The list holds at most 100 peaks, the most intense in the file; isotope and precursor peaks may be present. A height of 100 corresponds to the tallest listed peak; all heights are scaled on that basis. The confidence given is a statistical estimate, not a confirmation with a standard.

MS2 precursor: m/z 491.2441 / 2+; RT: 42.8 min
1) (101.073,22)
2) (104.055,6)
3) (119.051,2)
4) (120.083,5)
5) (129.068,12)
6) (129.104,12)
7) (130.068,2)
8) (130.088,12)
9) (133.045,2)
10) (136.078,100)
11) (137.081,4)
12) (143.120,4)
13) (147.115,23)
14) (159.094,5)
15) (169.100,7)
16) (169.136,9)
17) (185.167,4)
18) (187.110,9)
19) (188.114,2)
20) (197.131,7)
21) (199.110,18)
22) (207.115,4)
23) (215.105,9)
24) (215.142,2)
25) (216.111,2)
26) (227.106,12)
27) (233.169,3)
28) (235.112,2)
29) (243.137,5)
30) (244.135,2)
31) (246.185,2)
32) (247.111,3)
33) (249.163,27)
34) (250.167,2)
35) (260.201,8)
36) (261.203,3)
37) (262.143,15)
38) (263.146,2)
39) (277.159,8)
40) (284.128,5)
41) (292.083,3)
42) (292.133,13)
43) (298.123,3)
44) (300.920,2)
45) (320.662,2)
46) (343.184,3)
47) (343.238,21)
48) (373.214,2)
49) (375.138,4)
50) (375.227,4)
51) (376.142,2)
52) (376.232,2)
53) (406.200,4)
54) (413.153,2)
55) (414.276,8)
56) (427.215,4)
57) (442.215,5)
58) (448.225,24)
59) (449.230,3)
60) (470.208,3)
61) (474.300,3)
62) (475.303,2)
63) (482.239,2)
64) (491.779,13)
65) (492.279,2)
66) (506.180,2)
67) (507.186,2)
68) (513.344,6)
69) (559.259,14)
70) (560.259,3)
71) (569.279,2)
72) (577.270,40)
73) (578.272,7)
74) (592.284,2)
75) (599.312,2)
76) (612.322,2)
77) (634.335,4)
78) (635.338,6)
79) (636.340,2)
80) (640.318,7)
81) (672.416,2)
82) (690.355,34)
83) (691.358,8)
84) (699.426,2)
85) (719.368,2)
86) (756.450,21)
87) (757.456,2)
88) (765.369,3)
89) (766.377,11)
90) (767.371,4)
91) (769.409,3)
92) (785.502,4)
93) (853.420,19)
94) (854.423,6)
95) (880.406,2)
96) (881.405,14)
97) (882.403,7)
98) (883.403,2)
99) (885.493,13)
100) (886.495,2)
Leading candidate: GAYIEWDK (99%)
Modified residues: none
Molecular formula: C46H64N10O14
Intensity explained: 57%
Bonds covered: 6 of 7
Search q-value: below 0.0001
Marked peaks: 147.115 -> y1 +K | 262.143 -> y2 +D | 448.225 -> y3 +W | 577.270 -> y4 +E | 690.355 -> y5 +I | 853.420 -> y6 +Y | 427.215 -> y6++ | 129.068 -> b2 +GA | 292.133 -> b3 +Y | 129.104 -> y1-H2O | 130.088 -> y1-NH3 | 244.135 -> y2-H2O | 559.259 -> y4-H2O | 101.073 -> a2 | 482.239 -> parent-H2O++ | 207.115 -> int. AY-CO | 215.142 -> int. IE-CO | 235.112 -> int. AY | 243.137 -> int. IE | 249.163 -> int. YI-CO | 277.159 -> int. YI | 406.200 -> int. YIE | 592.284 -> int. YIEW | 136.078 -> Y immonium | 159.094 -> W immonium | 137.081 -> Y immonium isotope | 250.167 -> int. YI-CO isotope | 263.146 -> y2 isotope | 449.230 -> y3 isotope | 560.259 -> y4-H2O isotope | 578.272 -> y4 isotope | 691.358 -> y5 isotope | 854.423 -> y6 isotope
Another precursor seems to contribute: VDMC(cam)VDLK [z=2] - 215.105 -> b2 | 260.201 -> y2 | 375.227 -> y3 | 474.300 -> y4 | 506.180 -> b4 | 634.335 -> y5 | 765.369 -> y6 | 880.406 -> y7

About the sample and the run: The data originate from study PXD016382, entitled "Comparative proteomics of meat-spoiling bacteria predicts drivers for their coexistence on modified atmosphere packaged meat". Sample details: material: bacterial cells; medium: meat simulation medium; time: exponential growth phase. The digest was prepared with trypsin. MS instrument: Q Exactive HF-X | fragmentation: HCD.